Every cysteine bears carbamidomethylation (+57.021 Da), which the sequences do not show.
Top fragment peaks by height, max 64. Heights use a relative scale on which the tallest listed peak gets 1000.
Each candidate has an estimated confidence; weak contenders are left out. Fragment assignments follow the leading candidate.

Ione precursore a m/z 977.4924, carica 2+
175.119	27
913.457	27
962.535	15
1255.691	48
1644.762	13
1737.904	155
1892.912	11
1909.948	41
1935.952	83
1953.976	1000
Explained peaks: 175.119 = y1+, 962.535 = y8+, 1255.691 = y10+, 1737.904 = y15+, 1953.976 = prec+
Possible sequences:
1. TDVNGPDRHPLYAELTR, 90%
Modified residues: none; Elemental formula: C84H132N26O28; Theoretical neutral mass: 1952.9704 Da; Share of listed intensity explained: 88%; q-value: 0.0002; Observed mass: 1952.970 Da; Order not shown by the fragments: T1-D2, V3-D7, R8-H9, P10-T16

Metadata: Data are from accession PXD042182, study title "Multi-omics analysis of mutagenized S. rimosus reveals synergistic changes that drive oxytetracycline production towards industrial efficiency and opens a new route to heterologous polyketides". Sampled organism(s): Streptomyces rimosus subsp. rimosus. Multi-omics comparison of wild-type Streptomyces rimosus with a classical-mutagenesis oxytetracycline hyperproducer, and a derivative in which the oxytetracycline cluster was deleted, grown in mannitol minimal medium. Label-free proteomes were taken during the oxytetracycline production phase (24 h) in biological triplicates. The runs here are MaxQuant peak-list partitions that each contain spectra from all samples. Sample conditions: material: cells. Protein digestion was performed with trypsin. Spectra were acquired on Q Exactive HF. Processing: isotope clusters collapsed and converted to charge 1; other peaks left as measured.